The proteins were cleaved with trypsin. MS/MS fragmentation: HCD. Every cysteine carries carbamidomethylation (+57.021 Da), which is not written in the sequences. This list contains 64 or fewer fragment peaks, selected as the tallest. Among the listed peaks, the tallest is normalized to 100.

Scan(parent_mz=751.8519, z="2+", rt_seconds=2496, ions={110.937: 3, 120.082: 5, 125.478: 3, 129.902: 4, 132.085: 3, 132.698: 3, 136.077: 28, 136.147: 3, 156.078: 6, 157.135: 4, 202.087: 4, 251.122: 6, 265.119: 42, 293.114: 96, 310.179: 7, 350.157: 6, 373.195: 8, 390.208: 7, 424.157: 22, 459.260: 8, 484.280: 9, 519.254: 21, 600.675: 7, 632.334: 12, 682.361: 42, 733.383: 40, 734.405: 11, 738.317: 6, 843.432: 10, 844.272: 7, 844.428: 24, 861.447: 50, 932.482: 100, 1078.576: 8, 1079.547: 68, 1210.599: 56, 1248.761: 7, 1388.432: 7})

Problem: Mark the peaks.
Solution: y3 (390.208); y4 (519.254); y5 (632.334); y6 (733.383); y7 (861.447); y8 (932.482); y9 (1079.547); y10 (1210.599); b2 (293.114); b3 (424.157); y7-H2O (843.432); y7-NH3 (844.428); a2 (265.119); imm(F) (120.082); imm(Y) (136.077)

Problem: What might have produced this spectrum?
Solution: YEMFAQTLQ[+0.9840]QSR 95%

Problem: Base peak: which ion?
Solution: Identity of m/z 932.482: y8 - the last 8 residues (AQTLQQSR), charge 1+.

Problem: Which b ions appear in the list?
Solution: b2 and b3.

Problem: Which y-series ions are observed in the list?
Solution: y3, y4, y5, y6, y7, y8, y9 and y10.